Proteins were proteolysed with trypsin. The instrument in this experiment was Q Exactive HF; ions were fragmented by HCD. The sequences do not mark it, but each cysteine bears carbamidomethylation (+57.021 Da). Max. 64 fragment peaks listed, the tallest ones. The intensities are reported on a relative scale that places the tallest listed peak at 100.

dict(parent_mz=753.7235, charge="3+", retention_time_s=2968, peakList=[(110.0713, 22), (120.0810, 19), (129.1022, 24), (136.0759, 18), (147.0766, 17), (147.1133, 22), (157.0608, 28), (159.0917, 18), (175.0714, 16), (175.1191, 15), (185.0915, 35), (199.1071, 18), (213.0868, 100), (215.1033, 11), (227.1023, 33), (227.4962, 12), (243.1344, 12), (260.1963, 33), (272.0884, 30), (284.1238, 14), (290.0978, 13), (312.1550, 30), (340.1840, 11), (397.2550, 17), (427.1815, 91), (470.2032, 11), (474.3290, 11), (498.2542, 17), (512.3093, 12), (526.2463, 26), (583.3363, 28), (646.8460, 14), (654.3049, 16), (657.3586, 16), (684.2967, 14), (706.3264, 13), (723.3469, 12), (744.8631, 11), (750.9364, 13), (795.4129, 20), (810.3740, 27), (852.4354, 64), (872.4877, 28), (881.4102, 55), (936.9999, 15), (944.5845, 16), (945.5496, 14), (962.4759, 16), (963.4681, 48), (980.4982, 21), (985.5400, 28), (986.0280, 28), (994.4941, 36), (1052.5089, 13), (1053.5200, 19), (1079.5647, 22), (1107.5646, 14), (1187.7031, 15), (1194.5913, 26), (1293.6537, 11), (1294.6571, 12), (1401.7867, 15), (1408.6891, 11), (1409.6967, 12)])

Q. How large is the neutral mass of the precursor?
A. 2258.149 Da, from (m/z − 1.00728) × 3.

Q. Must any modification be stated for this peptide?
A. No, none to report.

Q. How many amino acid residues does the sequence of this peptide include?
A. It contains 21 residues.

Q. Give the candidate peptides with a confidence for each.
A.
1) SSDPEGWVDVDKNSGVITILK - 99%

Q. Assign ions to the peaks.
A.
- y1+, 147.1133
- y2+, 260.1963
- y4+, 474.3290
- y9+, 944.5845
- y11+, 1187.7031
- y13+, 1401.7867
- y14++, 750.9364
- y16++, 872.4877
- y17++, 936.9999
- y18++, 985.5400
- y18+++, 657.3586
- b2+, 175.0714
- b3+, 290.0978
- y1-H2O+, 129.1022
- b2-H2O+, 157.0608
- b3-H2O+, 272.0884
- a2+, 147.0766
- int. PEG, 284.1238
- int. PEGW, 470.2032
- int. PEGWVD, 684.2967
- Imm-W, 159.0917
Apparently also in the isolation window: VGLELIASENFASR [z=2] - y1+ 175.1191, b5+ 512.3093, y6+ 723.3469, y7+ 810.3740, y8+ 881.4102, y9+ 994.4941